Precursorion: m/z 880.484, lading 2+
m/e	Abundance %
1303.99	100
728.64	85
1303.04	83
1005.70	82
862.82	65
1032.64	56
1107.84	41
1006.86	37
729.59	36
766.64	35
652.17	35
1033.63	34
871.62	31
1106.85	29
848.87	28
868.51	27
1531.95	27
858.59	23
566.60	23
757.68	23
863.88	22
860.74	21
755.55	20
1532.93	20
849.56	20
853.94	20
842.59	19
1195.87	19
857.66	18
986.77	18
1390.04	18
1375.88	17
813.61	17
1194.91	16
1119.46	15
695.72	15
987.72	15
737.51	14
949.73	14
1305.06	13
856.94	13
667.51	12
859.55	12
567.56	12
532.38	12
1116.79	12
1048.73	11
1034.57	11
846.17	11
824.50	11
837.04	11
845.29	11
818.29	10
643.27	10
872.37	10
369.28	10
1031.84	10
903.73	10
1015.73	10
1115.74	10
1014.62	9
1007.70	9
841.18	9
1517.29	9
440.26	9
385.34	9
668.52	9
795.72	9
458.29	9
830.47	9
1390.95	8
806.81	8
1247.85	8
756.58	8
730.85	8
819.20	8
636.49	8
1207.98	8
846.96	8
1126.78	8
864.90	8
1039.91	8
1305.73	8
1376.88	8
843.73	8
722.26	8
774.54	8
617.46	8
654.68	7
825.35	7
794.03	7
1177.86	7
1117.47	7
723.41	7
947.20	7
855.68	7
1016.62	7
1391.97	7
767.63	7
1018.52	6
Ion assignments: 566.60 (y5) | 667.51 (y6) | 795.72 (y7) | 1005.70 (y9) | 1106.85 (y10) | 1303.04 (y12) | 652.17 (y12 2+) | 1390.04 (y13) | 695.72 (y13 2+) | 1531.95 (y15) | 766.64 (y15 2+) | 458.29 (b5) | 654.68 (b7) | 755.55 (b8) | 1194.91 (b12) | 722.26 (y14-H2O 2+) | 440.26 (b5-H2O) | 636.49 (b7-H2O) | 737.51 (b8-H2O) | 1177.86 (b12-NH3) | 871.62 (prec-H2O 2+) | 756.58 (b8 iso1) | 1006.86 (y9 iso1) | 1390.95 (y13 iso1) | 1532.93 (y15 iso1)
Possible peptides:
1. VEAASPVTPIQTPPQPK	almost certain, 99%
Mods: none | Chemical formula: C79H130N20O25 | Calculated mass: 1758.9516 Da | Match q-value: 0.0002 | Taxon: Selaginella moellendorffii | Stretches of unproven order: V1-E2, P6-V7, P9-I10, P13-K17

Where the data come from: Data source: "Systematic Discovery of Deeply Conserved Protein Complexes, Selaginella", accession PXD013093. The sample material stems from Selaginella moellendorffii. Conditions of this sample: run type: fraction series; material: green tissue; extract: native protein extract, size exclusion chromatography; fraction: SEC fraction 12. Proteins were subjected to digestion with trypsin. The peptides were measured on Orbitrap Fusion Lumos. Fragment m/z values are accurate only to about 0.5.